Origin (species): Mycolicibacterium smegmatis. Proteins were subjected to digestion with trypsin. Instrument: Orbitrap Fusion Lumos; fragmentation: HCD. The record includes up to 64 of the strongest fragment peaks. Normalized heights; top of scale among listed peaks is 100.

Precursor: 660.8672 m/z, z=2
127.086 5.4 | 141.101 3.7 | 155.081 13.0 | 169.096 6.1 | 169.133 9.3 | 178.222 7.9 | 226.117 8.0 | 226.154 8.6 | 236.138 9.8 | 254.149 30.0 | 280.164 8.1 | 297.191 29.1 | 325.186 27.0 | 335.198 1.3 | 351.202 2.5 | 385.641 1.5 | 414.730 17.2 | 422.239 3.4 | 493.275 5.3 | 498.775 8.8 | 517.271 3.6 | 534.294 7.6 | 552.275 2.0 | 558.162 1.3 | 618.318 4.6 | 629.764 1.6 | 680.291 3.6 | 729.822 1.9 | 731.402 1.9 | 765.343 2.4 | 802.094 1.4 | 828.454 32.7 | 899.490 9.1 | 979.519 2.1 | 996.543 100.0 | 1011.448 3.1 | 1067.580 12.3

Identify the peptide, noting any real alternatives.
GPVAPAPLTAAEAR - 99%

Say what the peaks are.
  127.086 a(2)
  141.101 internal-AP-CO
  155.081 b(2)
  169.096 internal-AP
  226.154 a(3)
  236.138 b(3)-H2O
  254.149 b(3)
  297.191 a(4)
  325.186 b(4)
  414.730 y(8)++
  422.239 b(5)
  493.275 b(6)
  498.775 y(10)++
  517.271 y(5)
  534.294 y(11)++
  618.318 y(6)
  731.402 y(7)
  828.454 y(8)
  899.490 y(9)
  979.519 y(10)-NH3
  996.543 y(10)
  1067.580 y(11)

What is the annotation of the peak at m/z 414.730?
The ion observed at m/z 414.730 is y(8)++. It represents the last 8 residues (PLTAAEAR), charge 2+.